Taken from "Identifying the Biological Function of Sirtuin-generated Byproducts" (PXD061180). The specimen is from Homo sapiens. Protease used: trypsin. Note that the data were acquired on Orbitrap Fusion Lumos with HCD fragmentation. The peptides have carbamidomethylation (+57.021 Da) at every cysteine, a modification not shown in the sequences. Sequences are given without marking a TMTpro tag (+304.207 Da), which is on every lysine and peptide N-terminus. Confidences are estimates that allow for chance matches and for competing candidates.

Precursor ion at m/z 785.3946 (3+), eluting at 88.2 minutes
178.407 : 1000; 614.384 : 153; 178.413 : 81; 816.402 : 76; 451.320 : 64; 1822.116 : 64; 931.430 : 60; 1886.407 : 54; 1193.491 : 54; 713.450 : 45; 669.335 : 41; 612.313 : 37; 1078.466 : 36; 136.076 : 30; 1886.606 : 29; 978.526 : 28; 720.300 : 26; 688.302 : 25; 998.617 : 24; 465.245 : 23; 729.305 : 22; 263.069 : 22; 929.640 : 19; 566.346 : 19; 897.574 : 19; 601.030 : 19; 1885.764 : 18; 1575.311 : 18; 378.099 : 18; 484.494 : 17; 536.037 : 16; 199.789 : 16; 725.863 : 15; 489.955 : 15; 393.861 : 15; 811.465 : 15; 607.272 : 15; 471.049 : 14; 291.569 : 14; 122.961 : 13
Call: CFGFDM[Oxidation]DYTLAVYK [99%]
Modifications: oxidation on M6 | Chemical formula: C96[13C]14H162N18[15N]4O30S2 | Monoisotopic mass: 2353.1620 Da | Matched intensity: 30% | Backbone bonds with an ion: 12 of 13 | Protein match: Cytosolic purine 5'-nucleotidase (NT5C2, P49902) | Location: 48-61 | Taxon: Homo sapiens | Measured neutral mass: 2353.162 Da
Interpreted peaks:
178.407 : 1000 (none); 614.384 : 153 (y2); 178.413 : 81 (none); 816.402 : 76 (b4); 451.320 : 64 (y1); 1822.116 : 64 (none); 931.430 : 60 (b5); 1886.407 : 54 (none); 1193.491 : 54 (b7); 713.450 : 45 (y3); 669.335 : 41 (b3); 612.313 : 37 (b2); 1078.466 : 36 (b6); 136.076 : 30 (Y immonium); 1886.606 : 29 (none); 978.526 : 28 (none); 720.300 : 26 (none); 688.302 : 25 (none); 998.617 : 24 (y6); 465.245 : 23 (b1); 729.305 : 22 (none); 263.069 : 22 (none); 929.640 : 19 (none); 566.346 : 19 (none); 897.574 : 19 (y5); 601.030 : 19 (none); 1885.764 : 18 (none); 1575.311 : 18 (none); 378.099 : 18 (int. DM[Oxidation]D); 484.494 : 17 (none); 536.037 : 16 (none); 199.789 : 16 (none); 725.863 : 15 (none); 489.955 : 15 (none); 393.861 : 15 (none); 811.465 : 15 (none); 607.272 : 15 (none); 471.049 : 14 (none); 291.569 : 14 (none); 122.961 : 13 (none)